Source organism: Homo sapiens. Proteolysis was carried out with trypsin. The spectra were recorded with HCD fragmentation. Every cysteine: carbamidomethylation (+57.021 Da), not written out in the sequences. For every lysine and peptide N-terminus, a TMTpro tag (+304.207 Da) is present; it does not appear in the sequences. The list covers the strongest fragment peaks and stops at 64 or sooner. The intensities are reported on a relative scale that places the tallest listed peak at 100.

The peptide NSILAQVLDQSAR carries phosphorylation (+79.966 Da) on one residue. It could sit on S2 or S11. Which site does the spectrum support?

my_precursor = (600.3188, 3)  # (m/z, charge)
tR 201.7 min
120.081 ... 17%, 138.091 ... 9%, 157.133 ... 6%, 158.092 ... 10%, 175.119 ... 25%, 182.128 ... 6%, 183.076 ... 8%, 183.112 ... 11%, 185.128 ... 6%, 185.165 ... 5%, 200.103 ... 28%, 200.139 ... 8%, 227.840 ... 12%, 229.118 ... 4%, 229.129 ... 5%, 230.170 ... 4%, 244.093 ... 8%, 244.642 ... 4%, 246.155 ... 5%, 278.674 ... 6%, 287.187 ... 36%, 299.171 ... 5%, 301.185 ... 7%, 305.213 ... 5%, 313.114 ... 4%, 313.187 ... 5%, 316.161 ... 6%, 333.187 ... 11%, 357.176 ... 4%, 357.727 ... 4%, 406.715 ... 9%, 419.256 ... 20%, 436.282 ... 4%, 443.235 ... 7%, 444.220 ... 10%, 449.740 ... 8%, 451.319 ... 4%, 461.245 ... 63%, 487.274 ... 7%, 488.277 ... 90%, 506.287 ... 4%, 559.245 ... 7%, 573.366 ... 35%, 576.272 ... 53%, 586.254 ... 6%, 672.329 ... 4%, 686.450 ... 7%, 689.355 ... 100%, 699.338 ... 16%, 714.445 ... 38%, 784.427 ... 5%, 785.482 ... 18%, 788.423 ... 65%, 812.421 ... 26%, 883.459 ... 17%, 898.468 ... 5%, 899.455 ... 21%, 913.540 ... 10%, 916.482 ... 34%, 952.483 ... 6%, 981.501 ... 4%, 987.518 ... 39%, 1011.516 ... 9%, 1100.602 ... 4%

Modified at S2: NS(ph)ILAQVLDQSAR. The modification must be on S2, not on S11, to fit y4 at 461.245, y6 at 689.355 and y7 at 788.423.

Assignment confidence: 99%
Peak assignments: 157.133 int LA-CO; 158.092 y1-NH3; 175.119 y1; 185.128 int LA; 200.103 int AQ; 229.118 int LD; 229.129 y2-NH3; 244.093 int DQ; 246.155 y2; 299.171 int AQV; 305.213 whole tag; 313.187 int LAQ; 316.161 y3-NH3; 333.187 y3; 357.176 int LDQ; 419.256 b1; 443.235 y4-H2O; 444.220 y4-NH3; 449.740 y8-H2O^2+; 461.245 y4; 488.277 b2-H3PO4; 559.245 y5-NH3; 576.272 y5; 586.254 b2; 672.329 y6-NH3; 689.355 y6; 699.338 b3; 714.445 b4-H3PO4; 784.427 a4; 785.482 b5-H3PO4; 788.423 y7; 812.421 b4; 883.459 b5; 898.468 y8-H2O; 899.455 y8-NH3; 913.540 b6-H3PO4; 916.482 y8; 987.518 y9; 1011.516 b6; 1100.602 y10